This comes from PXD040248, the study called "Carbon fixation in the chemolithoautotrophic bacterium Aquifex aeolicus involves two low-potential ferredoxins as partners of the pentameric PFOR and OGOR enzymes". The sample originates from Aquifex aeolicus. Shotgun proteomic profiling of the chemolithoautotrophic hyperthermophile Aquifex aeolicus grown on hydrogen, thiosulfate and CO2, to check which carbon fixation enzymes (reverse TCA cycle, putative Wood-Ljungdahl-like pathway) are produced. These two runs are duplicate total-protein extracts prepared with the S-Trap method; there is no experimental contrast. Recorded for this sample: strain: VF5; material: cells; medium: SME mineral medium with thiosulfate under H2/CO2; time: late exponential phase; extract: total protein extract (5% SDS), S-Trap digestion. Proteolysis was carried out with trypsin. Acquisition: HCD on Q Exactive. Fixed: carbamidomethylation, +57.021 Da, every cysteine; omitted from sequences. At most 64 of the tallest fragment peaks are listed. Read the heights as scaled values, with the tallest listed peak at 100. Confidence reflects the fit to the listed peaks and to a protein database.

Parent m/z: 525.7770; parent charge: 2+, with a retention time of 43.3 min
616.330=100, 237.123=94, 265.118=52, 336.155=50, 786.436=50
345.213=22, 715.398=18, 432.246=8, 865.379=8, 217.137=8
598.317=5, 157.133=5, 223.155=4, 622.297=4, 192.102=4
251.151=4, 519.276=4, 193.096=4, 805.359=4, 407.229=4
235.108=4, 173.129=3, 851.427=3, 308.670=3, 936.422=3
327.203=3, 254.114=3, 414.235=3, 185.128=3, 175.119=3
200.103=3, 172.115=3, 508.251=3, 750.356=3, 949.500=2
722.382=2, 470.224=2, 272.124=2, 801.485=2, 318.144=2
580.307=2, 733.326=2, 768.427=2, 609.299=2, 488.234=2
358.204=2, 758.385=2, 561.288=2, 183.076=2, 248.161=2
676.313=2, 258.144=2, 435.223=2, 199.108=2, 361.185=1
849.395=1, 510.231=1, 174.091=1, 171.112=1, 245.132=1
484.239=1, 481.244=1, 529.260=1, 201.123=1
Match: TYAVPSSPTK (prob. 0.99)
Modified residues: none
Formula: C47H75N11O16
Calculated mass: 1049.5393 Da
Precursor mass error: +0.1 ppm
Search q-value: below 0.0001
From protein: Thiazole synthase (thiG, O67926)
Residues: 252-261
Taxon: Aquifex aeolicus
Fragment matches: 248.161 = y2, 345.213 = y3, 432.246 = y4, 519.276 = y5, 616.330 = y6, 308.670 = y6^2+, 715.398 = y7, 358.204 = y7^2+, 786.436 = y8, 949.500 = y9, 265.118 = b2, 336.155 = b3, 435.223 = b4, 327.203 = y3-18, 414.235 = y4-18, 598.317 = y6-18, 768.427 = y8-18, 318.144 = b3-18, 237.123 = a2, 407.229 = a4, 171.112 = internal-AV, 199.108 = internal-PT, 235.108 = internal-YA, 254.114 = internal-PSS-18, 272.124 = internal-PSS, 470.224 = internal-PSSPT
Further peaks fit a co-eluting peptide: LADQNFADR, charge 2, m/z 525.26; its peaks: 175.119 = y1, 185.128 = b2, 361.185 = y3, 508.251 = y4, 622.297 = y5, 750.356 = y6, 865.379 = y7, 936.422 = y8